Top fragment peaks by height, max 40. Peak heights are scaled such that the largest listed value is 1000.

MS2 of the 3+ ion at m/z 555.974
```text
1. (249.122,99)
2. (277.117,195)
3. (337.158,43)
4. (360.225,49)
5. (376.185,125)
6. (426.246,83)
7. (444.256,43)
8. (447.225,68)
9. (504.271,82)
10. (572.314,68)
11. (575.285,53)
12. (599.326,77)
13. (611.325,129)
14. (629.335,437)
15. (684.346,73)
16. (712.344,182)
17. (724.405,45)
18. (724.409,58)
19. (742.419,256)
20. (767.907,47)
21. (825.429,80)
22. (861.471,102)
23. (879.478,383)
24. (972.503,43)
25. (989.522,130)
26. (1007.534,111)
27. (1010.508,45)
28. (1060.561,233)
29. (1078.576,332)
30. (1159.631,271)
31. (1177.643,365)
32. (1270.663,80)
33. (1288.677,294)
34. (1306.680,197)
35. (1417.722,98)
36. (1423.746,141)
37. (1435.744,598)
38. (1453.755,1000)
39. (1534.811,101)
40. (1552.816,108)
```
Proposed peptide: LVFEVAQHLGQST(-18.01)VR
Probability: 50%
Alternative assignments: LVFEVAQHLGQS(-18.01)TVR - 40%
Same sequence; the site is what is uncertain.
Protein: ATP synthase subunit beta (atpD, Q9A2V9) | Residues: 101-115 | Measured neutral mass: 1664.900 Da
Fragment annotation, assuming the first: 249.122 (internal FE-28); 277.117 (internal FE); 337.158 (internal AQH); 360.225 (b3); 376.185 (internal VFE); 426.246 (y4-18); 444.256 (y4); 447.225 (internal FEVA); 504.271 (y9(2+)); 572.314 (y5); 611.325 (y6-18); 629.335 (y6); 724.409 (y7-18); 742.419 (y7); 767.907 (y14-18(2+)); 861.471 (y8-18); 879.478 (y8); 989.522 (y9-18); 1007.534 (y9); 1060.561 (y10-18); 1078.576 (y10); 1159.631 (y11-18); 1177.643 (y11); 1288.677 (y12-18); 1306.680 (y12); 1435.744 (y13-18); 1453.755 (y13); 1534.811 (y14-18); 1552.816 (y14)

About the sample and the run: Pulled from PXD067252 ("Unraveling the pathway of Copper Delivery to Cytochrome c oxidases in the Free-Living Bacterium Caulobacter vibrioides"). Species: Caulobacter vibrioides NA1000. The sample: strain: NA1000; material: whole cells. Digested with trypsin. The instrument was timsTOF Pro.